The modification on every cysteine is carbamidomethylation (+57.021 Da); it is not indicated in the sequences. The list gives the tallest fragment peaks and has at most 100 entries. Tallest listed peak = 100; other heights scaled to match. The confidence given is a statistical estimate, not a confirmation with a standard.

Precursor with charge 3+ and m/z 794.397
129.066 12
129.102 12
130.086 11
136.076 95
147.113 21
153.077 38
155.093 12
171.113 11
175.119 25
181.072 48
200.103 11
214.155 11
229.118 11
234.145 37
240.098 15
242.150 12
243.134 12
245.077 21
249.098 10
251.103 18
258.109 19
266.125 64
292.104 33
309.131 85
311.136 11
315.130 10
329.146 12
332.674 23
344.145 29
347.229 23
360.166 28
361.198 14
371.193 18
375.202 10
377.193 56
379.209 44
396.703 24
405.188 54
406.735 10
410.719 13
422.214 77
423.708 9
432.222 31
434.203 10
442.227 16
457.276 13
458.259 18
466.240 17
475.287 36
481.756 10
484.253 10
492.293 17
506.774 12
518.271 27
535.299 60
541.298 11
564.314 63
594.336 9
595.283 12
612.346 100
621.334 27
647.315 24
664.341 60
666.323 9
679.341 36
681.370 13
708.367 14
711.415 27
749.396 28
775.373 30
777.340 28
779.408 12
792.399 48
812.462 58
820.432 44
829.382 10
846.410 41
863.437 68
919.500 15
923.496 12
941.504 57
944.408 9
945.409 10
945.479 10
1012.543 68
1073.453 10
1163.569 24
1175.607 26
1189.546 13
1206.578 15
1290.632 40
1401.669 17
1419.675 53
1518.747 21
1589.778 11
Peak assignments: y1 (147.11) | y2 (234.15) | y3 (347.23) | y4 (475.29) | y5 (612.35) | y6 (711.42) | y7 (812.46) | y7²⁺ (406.74) | y8 (941.50) | y9 (1012.54) | y9²⁺ (506.77) | y10 (1175.61) | y11 (1290.63) | y12 (1419.68) | y13 (1518.75) | y14 (1589.78) | b1 (181.07) | b2 (309.13) | b3 (422.21) | b4 (535.30) | b5 (664.34) | b5²⁺ (332.67) | b6 (792.40) | b6²⁺ (396.70) | b7 (863.44) | b7²⁺ (432.22) | b8²⁺ (481.76) | b10 (1206.58) | y1-H2O (129.10) | y1-NH3 (130.09) | y4-H2O (457.28) | y4-NH3 (458.26) | y5-H2O (594.34) | y8-H2O (923.50) | y12-H2O (1401.67) | b2-NH3 (292.10) | b3-NH3 (405.19) | b4-NH3 (518.27) | b5-NH3 (647.32) | b6-NH3 (775.37) | b7-NH3 (846.41) | b7-NH3²⁺ (423.71) | b8-NH3 (945.48) | b10-NH3 (1189.55) | b10-NH3²⁺ (595.28) | a1 (153.08) | internal AV (171.11) | internal QA (200.10) | internal QI-CO (214.16) | internal VE (229.12) | internal EQ-H2O (240.10) | internal QI (242.15) | internal LE (243.13) | internal ED (245.08) | internal EQ (258.11) | internal HQ (266.13) | internal EQA-H2O (311.14) | internal EQA (329.15) | internal VED (344.15) | internal LEQ (371.19) | internal HQL (379.21) | internal LEQA (442.23) | internal TVHQ (466.24) | immonium Y (136.08)
Suggested sequence: [Carbamyl]-HQILEQAVEDYAETVHQLSK, 99%
Modified residues: carbamylation on the N-terminus
Share of listed intensity explained: 76%
Precursor neutral mass: 2380.169 Da

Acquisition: The biological material was derived from Homo sapiens. Conditions of this sample: clinical group: histologically normal; time: adult; material: CD4+ T cells; extract: basic reversed-phase peptide fractionation; method: basic reversed-phase fractionation, LTQ Orbitrap Elite; fraction: 12. The proteins underwent trypsin digestion. The method of fragmentation was HCD.